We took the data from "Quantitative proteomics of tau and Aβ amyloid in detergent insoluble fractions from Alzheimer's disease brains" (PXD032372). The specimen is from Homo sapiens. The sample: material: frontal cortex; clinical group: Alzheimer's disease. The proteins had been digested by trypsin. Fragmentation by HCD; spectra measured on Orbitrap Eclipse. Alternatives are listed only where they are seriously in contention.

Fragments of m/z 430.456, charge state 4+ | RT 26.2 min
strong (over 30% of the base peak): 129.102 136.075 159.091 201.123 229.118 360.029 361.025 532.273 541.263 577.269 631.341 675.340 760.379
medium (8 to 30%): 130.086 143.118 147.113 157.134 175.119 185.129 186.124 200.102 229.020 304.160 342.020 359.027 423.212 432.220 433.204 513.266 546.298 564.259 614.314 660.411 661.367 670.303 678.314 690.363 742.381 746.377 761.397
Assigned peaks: [(147.11, "y1+ +K"), (577.27, "y5+"), (678.31, "y6+ +T"), (432.22, "y8++ +GK"), (541.26, "b5+"), (670.30, "b6+ +E"), (129.10, "y1-H2O+"), (130.09, "y1-NH3+"), (614.31, "y6-CH4SO+"), (423.21, "y8-H2O++"), (513.27, "a5+"), (159.09, "imm. W")]
Suggested sequence: KPAEDEWGKTPDAM[Oxidation]K - 0.90
Chemical formula: C74H115N19O26S
Explained intensity: 31%
Protein: Ferritin light chain (FTL, P02792)
Location: 84-98
Order not fixed by the main ion series: K1-D5, G8-K9, P11-M14